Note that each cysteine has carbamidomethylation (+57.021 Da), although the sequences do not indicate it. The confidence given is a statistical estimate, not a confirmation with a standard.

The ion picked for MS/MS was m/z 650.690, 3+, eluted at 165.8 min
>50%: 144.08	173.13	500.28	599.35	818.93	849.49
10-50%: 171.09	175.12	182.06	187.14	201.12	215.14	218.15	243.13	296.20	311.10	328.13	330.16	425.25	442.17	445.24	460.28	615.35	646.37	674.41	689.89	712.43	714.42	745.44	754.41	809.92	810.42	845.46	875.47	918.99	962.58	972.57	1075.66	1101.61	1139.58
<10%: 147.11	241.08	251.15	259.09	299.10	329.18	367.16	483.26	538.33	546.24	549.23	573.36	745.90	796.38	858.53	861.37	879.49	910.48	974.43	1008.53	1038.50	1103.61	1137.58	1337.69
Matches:
1. LSLEESSELLHLVPVER - secure
Modified residues: none | Elemental formula: C86H144N22O29 | Theoretical neutral mass: 1949.0470 Da | Share of listed intensity explained: 59% | Source protein: Small subunit processome component 20 homolog (UTP20, O75691) | Residues: 572-588 | Taxon: Homo sapiens | Residues the ladder does not order: S7-E8, P14-E16
Explained peaks: 173.13 = a2, 175.12 = y1, 201.12 = b2, 215.14 = internal-LE-CO, 241.08 = internal-EE-H2O, 243.13 = internal-LE, 251.15 = internal-LH, 259.09 = internal-EE, 296.20 = b3-H2O, 330.16 = internal-SLE, 425.25 = y7 2+, 483.26 = y4-NH3, 500.28 = y4, 538.33 = y9 2+, 599.35 = y5, 646.37 = y11 2+, 689.89 = y12 2+, 712.43 = y6, 754.41 = y13 2+, 809.92 = y14-H2O 2+, 810.42 = y14-H2O 2+ isotope, 818.93 = y14 2+, 849.49 = y7, 875.47 = y15 2+, 918.99 = y16 2+, 962.58 = y8, 1075.66 = y9

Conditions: The sample material stems from Homo sapiens. Recorded for this sample: strain: K562; treatment: none (nuclear proteome); extract: nuclear extract, FASP digest; method: label-free, SAX fractionation; fraction: SAX pH 3. Fragmentation method: HCD.